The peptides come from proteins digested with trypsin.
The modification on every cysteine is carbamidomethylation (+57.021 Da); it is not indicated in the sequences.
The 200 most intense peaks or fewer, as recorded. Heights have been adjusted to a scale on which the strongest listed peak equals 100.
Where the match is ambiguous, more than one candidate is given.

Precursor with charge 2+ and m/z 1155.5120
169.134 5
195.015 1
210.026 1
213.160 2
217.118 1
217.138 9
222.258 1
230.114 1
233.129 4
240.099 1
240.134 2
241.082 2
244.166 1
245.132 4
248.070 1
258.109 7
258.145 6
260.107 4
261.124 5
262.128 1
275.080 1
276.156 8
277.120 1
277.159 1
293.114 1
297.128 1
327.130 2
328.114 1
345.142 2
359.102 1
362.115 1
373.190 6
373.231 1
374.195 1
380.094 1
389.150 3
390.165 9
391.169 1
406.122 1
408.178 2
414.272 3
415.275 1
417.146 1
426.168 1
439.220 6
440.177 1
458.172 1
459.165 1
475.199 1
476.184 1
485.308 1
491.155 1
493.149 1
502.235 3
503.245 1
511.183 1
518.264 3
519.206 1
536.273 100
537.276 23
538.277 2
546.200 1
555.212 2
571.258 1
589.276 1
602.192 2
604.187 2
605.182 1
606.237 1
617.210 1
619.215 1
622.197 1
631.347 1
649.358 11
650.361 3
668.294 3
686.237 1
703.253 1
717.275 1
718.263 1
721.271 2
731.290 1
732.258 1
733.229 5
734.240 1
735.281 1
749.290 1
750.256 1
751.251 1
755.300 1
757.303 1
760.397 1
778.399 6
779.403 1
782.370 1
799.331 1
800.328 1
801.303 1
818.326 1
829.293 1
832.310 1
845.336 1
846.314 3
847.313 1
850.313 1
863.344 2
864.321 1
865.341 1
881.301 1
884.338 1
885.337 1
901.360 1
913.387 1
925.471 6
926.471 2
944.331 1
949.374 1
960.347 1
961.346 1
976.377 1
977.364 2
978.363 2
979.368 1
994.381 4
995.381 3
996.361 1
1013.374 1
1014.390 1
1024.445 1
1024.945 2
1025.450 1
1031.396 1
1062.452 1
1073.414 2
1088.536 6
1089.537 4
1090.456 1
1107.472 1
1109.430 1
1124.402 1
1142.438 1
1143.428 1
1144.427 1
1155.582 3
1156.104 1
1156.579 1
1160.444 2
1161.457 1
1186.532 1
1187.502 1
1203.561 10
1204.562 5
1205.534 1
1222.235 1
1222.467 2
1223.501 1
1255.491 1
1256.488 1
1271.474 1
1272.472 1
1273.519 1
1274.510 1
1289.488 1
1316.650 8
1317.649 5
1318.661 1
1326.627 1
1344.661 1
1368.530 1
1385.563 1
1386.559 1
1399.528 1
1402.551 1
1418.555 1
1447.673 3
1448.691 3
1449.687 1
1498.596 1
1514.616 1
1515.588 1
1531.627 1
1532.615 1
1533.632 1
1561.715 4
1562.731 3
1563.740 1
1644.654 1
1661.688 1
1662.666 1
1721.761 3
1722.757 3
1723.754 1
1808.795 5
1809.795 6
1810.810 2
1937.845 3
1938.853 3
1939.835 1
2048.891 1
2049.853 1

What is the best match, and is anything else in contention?
IMQESCNMLDYFEIPYEK, confident

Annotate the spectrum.
y2+ +EK 276.16; y3+ +Y 439.22; y4+ +P 536.27; y5+ +I 649.36; y6+ +E 778.40; y7+ +F 925.47; y8+ +Y 1088.54; y9+ +D 1203.56; y10+ +L 1316.65; y11+ +M 1447.67; y12+ +N 1561.72; y13+ +C 1721.76; y14+ +S 1808.80; y15+ +E 1937.85; b2+ +IM 245.13; b3+ +Q 373.19; b4+ +E 502.24; b6+ +SC 749.29; b7+ +N 863.34; b8+ +M 994.38; b9+ +L 1107.47; b11+ +DY 1385.56; b13+ +FE 1661.69; y2-H2O+ 258.15; y4-H2O+ 518.26; y5-H2O+ 631.35; y6-H2O+ 760.40; y9-NH3+ 1186.53; y16-NH3+ 2048.89; y16-H2O++ 1024.45; y16-NH3++ 1024.95; b5-H2O+ 571.26; b6-H2O+ 731.29; b7-H2O+ 845.34; b7-NH3+ 846.31; b8-H2O+ 976.38; b8-NH3+ 977.36; b11-NH3+ 1368.53; b12-H2O+ 1514.62; b12-NH3+ 1515.59; b13-NH3+ 1644.65; a2+ 217.14; int QE-CO 230.11; int PY-CO 233.13; int QE-H2O 240.10; int SC 248.07; int QE 258.11; int MQ 260.11; int PY 261.12; int CN 275.08; int FE 277.12; int YE 293.11; int QES-H2O 327.13; int QES 345.14; int SCN 362.12; int MQE 389.15; int PYE 390.17; int CNM 406.12; int DYF 426.17; int MQES 476.18; int ESCN 491.16; int CNML 519.21; int DYFE 555.21; int PY 13C 262.13; y2+ 13C 277.16; b3+ 13C 374.20; int PYE 13C 391.17; y4+ 13C 537.28; y4+ 13C2 538.28; y5+ 13C 650.36; y6+ 13C 779.40; b7-NH3+ 13C 847.31; y7+ 13C 926.47; b8-NH3+ 13C 978.36; b8-NH3+ 13C2 979.37; b8+ 13C 995.38; y16-NH3++ 13C 1025.45; y8+ 13C 1089.54; y9+ 13C 1204.56; y10+ 13C 1317.65; y10+ 13C2 1318.66; b11+ 13C 1386.56; y12+ 13C 1562.73; y12+ 13C2 1563.74; y13+ 13C 1722.76; y13+ 13C2 1723.75; y14+ 13C 1809.80; y14+ 13C2 1810.81; y15+ 13C 1938.85

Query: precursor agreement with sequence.
The theoretical value, m/z 1155.5100, yields a relative error of +1.7 ppm.

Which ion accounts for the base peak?
The peak at m/z 536.273 comes from y4+, that is, the last 4 residues (PYEK), charge 1+.

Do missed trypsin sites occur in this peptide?
It has none.

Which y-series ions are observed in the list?
y2, y3, y4, y5, y6, y7, y8, y9, y10, y11, y12, y13, y14 and y15.